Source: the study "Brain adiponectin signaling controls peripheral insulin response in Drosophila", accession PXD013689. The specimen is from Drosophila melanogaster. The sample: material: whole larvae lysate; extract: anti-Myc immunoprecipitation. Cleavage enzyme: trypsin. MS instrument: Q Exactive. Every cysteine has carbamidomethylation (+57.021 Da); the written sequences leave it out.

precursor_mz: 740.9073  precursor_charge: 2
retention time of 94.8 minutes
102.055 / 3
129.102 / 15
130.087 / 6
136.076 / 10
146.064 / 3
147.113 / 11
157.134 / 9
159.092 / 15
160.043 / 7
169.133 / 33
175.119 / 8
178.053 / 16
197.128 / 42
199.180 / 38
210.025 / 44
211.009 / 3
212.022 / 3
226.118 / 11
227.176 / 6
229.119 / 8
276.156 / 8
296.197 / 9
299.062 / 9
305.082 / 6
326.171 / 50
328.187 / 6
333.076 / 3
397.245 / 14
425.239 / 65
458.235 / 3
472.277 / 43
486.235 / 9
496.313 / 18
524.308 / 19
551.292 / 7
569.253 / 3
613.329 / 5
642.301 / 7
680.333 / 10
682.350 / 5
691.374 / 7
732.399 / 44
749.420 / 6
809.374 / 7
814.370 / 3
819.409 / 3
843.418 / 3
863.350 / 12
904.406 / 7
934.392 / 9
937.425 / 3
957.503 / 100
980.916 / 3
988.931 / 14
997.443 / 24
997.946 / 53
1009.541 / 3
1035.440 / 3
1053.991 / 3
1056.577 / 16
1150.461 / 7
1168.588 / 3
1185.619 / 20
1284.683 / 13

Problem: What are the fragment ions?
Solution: 102.055 (E immonium) | 129.102 (y1-H2O) | 130.087 (y1-NH3) | 136.076 (Y immonium) | 147.113 (y1) | 169.133 (a2) | 197.128 (b2) | 226.118 (int(PQ)) | 229.119 (int(VE)) | 276.156 (y2) | 296.197 (b3) | 326.171 (int(PVE)) | 328.187 (int(VEV)) | 397.245 (a4) | 425.239 (b4) | 472.277 (y4) | 486.235 (int(PQPY)) | 496.313 (a5) | 524.308 (b5) | 691.374 (y12 2+) | 732.399 (y6) | 749.420 (b7) | 843.418 (y7-NH3) | 957.503 (y8) | 1009.541 (b9) | 1056.577 (y9) | 1168.588 (y10-NH3) | 1185.619 (y10) | 1284.683 (y11)

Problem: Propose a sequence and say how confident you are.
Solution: VPVEVPQPYPVEK
Probability: 0.99
Close rivals: none found